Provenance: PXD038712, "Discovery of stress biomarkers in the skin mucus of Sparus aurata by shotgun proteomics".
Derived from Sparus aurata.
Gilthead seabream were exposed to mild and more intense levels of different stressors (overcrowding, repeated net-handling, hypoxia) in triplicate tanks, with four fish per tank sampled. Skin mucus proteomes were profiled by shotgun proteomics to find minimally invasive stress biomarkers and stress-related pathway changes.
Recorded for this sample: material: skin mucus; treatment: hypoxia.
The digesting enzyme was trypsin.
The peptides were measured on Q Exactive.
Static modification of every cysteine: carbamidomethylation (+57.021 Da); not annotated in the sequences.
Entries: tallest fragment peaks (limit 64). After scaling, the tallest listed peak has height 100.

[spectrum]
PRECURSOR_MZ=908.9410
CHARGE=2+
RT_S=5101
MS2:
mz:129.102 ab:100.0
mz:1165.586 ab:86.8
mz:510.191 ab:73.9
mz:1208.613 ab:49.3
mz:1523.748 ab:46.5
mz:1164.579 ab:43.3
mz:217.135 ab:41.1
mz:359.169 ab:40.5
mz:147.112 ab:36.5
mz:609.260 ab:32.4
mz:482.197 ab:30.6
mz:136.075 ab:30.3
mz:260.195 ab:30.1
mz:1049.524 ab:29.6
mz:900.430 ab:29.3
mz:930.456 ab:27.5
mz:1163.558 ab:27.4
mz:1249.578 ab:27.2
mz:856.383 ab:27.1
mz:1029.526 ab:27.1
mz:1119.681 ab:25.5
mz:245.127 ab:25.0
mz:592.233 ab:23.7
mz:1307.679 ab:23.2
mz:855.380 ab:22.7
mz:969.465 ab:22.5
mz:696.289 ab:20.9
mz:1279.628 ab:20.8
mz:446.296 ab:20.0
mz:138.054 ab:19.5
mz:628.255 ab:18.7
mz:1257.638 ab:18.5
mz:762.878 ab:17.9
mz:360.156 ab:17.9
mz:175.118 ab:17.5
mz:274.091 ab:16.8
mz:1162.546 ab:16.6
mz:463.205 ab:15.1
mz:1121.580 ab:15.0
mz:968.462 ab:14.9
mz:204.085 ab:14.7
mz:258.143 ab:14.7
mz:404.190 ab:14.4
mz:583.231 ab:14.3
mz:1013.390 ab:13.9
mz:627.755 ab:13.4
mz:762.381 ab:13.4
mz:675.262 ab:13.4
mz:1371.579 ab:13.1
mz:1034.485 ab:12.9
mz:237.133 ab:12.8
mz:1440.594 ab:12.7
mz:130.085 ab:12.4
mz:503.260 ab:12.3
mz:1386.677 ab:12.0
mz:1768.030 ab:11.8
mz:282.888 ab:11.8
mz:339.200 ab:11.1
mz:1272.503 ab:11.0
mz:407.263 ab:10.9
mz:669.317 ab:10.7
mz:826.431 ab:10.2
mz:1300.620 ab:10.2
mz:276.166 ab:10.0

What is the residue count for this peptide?
Length: 17 residues.

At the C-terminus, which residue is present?
Lysine, K.

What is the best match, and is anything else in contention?
[Acetyl]-SENHVSGMETSAVSVLK
Reliability: confident, 99%
Close rivals: none in contention

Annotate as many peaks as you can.
y1-H2O+ at 129.102; y1-NH3+ at 130.085; y1+ at 147.112; internal SAV at 258.143; y2+ at 260.195; y4+ at 446.296; a4+ at 482.197; b4+ at 510.191; b5-NH3+ at 592.233; b5+ at 609.260; b12-H2O++ at 627.755; b12-H2O++ M+1 at 628.255; b6+ at 696.289; p-NH3++ at 900.430; b9+ at 1013.390; y11+ at 1121.580; y12+ at 1208.613; b12+ at 1272.503; y13+ at 1307.679; b13+ at 1371.579; b14-H2O+ at 1440.594

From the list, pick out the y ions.
y1, y2, y4, y11, y12 and y13.

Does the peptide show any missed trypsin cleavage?
None present.

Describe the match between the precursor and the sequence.
Computed m/z 908.9409, giving +0.1 ppm error.